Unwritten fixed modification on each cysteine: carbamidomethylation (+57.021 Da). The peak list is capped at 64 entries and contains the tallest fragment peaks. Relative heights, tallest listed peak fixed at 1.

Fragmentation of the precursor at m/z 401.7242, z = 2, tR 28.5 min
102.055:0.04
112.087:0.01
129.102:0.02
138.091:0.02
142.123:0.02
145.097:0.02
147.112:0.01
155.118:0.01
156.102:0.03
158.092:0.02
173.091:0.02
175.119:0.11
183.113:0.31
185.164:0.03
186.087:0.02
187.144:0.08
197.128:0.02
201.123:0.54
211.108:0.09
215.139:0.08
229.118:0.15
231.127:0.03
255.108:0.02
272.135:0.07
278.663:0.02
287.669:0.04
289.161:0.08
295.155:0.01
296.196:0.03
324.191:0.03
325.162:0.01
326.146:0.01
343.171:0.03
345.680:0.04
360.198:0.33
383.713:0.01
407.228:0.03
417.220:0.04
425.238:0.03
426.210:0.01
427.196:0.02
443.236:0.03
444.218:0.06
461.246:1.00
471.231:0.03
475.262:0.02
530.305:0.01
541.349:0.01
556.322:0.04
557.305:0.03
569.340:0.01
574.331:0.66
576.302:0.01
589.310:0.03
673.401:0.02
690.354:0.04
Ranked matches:
  EVITANR, secure, 99%
Modified residues: none; Monoisotopic mass: 801.4345 Da; Cleavages seen: 6 of 6; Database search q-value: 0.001; Protein: Low-density lipoprotein receptor-related protein 2 (Lrp2, A2ARV4); Protein positions: 775-781; Organism: Mus musculus
Explained peaks:
| m/z | ion |
|---|---|
| 102.055 | a(1) |
| 112.087 | R-17 immonium |
| 145.097 | int(TA-28) |
| 158.092 | y(1)-17 |
| 173.091 | int(TA) |
| 175.119 | y(1) |
| 186.087 | int(AN) |
| 187.144 | int(IT-28) |
| 197.128 | int(IT-18) |
| 201.123 | a(2) |
| 211.108 | b(2)-18 |
| 215.139 | int(IT) |
| 229.118 | b(2) |
| 231.127 | y(4)(2+) |
| 272.135 | y(2)-17 |
| 278.663 | y(5)-18(2+) |
| 287.669 | y(5)(2+) |
| 289.161 | y(2) |
| 324.191 | b(3)-18 |
| 343.171 | y(3)-17 |
| 360.198 | y(3) |
| 425.238 | b(4)-18 |
| 443.236 | y(4)-18 |
| 444.218 | y(4)-17 |
| 461.246 | y(4) |
| 556.322 | y(5)-18 |
| 557.305 | y(5)-17 |
| 574.331 | y(5) |
| 673.401 | y(6) |

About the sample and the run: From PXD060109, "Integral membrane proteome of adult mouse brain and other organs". The sample material stems from Mus musculus. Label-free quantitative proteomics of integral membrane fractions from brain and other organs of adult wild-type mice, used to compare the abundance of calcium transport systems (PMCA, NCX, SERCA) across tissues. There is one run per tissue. The sample: genotype: wild type; material: kidney; extract: integral membrane fraction (carbonate-extracted); time: adult. Enzyme used for proteolysis: trypsin.